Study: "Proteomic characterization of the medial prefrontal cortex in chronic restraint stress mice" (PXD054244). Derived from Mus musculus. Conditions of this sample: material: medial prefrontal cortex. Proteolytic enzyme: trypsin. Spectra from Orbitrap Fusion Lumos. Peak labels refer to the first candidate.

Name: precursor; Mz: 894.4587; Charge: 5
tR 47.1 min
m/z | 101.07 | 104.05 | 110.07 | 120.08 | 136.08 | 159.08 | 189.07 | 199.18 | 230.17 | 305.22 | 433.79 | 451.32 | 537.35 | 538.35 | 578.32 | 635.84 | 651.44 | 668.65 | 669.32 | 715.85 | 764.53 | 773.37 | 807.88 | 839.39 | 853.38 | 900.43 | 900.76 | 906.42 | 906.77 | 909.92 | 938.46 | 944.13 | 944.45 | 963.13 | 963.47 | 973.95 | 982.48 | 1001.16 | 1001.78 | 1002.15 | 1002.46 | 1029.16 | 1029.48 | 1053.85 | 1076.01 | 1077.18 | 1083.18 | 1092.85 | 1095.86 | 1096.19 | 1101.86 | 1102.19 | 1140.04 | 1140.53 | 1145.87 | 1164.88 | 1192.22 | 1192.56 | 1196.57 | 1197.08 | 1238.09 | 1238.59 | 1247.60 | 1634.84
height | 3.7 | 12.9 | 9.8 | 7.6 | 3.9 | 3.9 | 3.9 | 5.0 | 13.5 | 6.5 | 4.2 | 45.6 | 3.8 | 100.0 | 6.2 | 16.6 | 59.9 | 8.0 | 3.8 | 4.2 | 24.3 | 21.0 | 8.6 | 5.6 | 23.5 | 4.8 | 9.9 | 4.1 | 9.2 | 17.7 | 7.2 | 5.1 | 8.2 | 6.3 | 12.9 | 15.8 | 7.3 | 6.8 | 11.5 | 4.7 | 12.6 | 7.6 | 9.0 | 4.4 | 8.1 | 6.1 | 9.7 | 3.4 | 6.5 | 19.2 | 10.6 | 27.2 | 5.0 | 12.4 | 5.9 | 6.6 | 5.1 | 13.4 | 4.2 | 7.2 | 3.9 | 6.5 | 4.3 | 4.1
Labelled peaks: {"451.32": "y1 +K[TMTpro]", "538.35": "y2 +S", "651.44": "y3 +I", "764.53": "y4 +L", "433.79": "b2(2+) +[TMTpro]-K[TMTpro]E", "578.32": "b4(2+) +C[Carbamidomethyl]E", "900.43": "b9-18(2+)", "1238.09": "b15-17(2+)", "101.07": "immonium Q", "104.05": "immonium M", "110.07": "immonium H", "120.08": "immonium F", "305.22": "intact tag", "1238.59": "b15-17(2+) 13C"}
ID: [TMTpro]-K[TMTpro]EC[Carbamidomethyl]ENC[Carbamidomethyl]DC[Carbamidomethyl]LQGFQLTHSLGGGTGSGMGTLLISK[TMTpro] (prob. 60%)